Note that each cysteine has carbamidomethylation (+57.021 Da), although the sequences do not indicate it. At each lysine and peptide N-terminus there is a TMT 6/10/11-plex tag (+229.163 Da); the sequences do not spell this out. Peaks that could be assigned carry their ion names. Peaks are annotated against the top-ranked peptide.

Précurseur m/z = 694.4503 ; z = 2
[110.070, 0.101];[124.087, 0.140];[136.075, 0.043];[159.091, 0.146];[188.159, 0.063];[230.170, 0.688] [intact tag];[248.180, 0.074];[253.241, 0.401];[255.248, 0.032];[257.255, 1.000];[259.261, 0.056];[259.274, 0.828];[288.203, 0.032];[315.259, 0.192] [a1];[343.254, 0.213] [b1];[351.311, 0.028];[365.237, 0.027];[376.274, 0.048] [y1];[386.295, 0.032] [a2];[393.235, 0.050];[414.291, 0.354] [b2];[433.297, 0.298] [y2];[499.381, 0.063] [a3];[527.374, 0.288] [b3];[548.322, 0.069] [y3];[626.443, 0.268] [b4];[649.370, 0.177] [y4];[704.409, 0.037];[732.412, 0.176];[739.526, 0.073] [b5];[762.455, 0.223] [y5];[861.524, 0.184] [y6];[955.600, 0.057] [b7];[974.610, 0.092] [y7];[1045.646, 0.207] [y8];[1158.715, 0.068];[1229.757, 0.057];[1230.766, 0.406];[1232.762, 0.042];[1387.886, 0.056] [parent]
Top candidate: IAIVITDGK (weak); else IAIVLTDGK (weak)
These differ only by I and L, which have the same mass.
Neutral mass: 1386.886 Da

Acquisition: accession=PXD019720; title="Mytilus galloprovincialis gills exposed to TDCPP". Organism of origin: Mytilus galloprovincialis. Recorded for this sample: run type: fraction series; material: gills; mixed conditions: control, solvent control (acetone) and TDCPP 10 µg/L at 7 and 28 days; extract: high pH reversed-phase peptide fraction; fraction: fraction 7. Digested with trypsin. Instrument used: LTQ Orbitrap Elite.